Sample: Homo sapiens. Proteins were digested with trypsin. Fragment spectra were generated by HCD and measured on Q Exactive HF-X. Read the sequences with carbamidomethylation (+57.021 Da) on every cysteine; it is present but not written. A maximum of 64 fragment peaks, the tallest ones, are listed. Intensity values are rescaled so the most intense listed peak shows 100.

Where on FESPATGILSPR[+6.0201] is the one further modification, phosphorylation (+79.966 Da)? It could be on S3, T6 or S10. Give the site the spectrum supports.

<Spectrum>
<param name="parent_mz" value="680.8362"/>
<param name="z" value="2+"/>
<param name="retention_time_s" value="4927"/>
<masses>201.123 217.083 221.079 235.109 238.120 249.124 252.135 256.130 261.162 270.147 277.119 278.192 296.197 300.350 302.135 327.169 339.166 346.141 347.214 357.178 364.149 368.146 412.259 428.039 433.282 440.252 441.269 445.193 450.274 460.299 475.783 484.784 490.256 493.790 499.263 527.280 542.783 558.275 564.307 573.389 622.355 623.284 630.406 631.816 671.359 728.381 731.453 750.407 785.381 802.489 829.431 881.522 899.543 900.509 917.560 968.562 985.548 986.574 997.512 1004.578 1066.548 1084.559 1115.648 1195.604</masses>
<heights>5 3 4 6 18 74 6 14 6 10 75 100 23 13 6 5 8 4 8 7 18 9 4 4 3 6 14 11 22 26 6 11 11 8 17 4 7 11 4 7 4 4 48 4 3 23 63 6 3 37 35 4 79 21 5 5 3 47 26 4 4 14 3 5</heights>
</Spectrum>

It is on S10, making the peptide FESPATGILS[+79.9663]PR[+6.0201]. On the basis of y3 at 445.193, y4 at 558.275 and y6 at 728.381, the site that fits is S10, not T6. Checked against y6 at 728.381, y7 at 829.431 and y9 at 997.512: S10 fits, no fit for S3.

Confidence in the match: near certain, 99%
Peaks accounted for: 217.08 (internal ES); 238.12 (internal SPA-H2O); 249.12 (a2); 252.14 (internal PAT-H2O); 256.13 (internal SPA); 261.16 (y2-NH3); 270.15 (internal PAT); 277.12 (b2); 278.19 (y2); 327.17 (internal PATG); 346.14 (b3-H2O); 347.21 (y3-H3PO4); 357.18 (internal SPAT); 364.15 (b3); 440.25 (internal PATGI); 445.19 (y3); 450.27 (y9-H3PO4²⁺); 460.30 (y4-H3PO4); 490.26 (y9-H2O²⁺); 493.79 (y10-H3PO4²⁺); 499.26 (y9²⁺); 542.78 (y10²⁺); 558.28 (y4); 573.39 (y5-H3PO4); 630.41 (y6-H3PO4); 671.36 (y5); 728.38 (y6); 731.45 (y7-H3PO4); 785.38 (b8-H2O); 802.49 (y8-H3PO4); 829.43 (y7); 899.54 (y9-H3PO4); 986.57 (y10-H3PO4); 997.51 (y9); 1066.55 (y10-H2O); 1084.56 (y10)